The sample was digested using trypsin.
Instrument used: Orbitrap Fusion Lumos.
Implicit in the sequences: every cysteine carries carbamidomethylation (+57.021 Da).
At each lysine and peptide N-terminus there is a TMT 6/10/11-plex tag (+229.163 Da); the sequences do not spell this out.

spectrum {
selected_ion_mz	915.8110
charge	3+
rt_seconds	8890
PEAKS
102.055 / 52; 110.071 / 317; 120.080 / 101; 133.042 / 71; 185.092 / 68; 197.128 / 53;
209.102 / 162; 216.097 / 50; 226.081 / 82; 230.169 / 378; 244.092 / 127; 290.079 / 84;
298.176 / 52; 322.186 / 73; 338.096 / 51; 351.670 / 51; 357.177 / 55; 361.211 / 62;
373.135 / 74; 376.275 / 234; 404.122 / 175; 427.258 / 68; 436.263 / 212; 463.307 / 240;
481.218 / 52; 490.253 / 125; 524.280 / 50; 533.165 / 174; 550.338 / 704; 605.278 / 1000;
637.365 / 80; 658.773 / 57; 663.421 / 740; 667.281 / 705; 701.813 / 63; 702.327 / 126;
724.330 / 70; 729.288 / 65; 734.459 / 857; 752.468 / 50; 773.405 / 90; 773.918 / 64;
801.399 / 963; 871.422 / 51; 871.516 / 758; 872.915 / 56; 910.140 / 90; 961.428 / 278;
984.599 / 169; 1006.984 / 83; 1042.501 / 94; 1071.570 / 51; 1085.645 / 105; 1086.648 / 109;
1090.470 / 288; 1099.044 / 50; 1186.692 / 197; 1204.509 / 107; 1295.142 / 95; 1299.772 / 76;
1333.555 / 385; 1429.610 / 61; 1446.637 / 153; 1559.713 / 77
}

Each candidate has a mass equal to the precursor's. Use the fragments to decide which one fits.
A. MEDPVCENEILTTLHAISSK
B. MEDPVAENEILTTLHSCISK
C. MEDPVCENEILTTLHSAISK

Candidate A.

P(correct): 99%
Identified fragments: 376.275 y1+, 463.307 y2+, 550.338 y3+, 663.421 y4+, 734.459 y5+, 871.516 y6+, 436.263 y6++, 984.599 y7+, 1085.645 y8+, 1186.692 y9+, 1299.772 y10+, 361.211 b1+, 490.253 b2+, 605.278 b3+, 702.327 b4+, 801.399 b5+, 961.428 b6+, 1090.470 b7+, 1204.509 b8+, 1333.555 b9+, 1446.637 b10+, 1559.713 b11+, 427.258 y6-H2O++, 1429.610 b10-NH3+, 773.405 a5+, 910.140 precursor-NH3+++, 197.128 int. PV, 209.102 int. HA, 216.097 int. EN-CO, 226.081 int. EN-H2O, 244.092 int. EN, 290.079 int. CE, 322.186 int. LHA, 357.177 int. NEI, 373.135 int. ENE, 404.122 int. CEN, 533.165 int. CENE, 729.288 int. PVCENE, 102.055 imm(E), 110.071 imm(H), 133.042 imm(C(cam)), 230.169 whole tag, 1086.648 y8+ 13C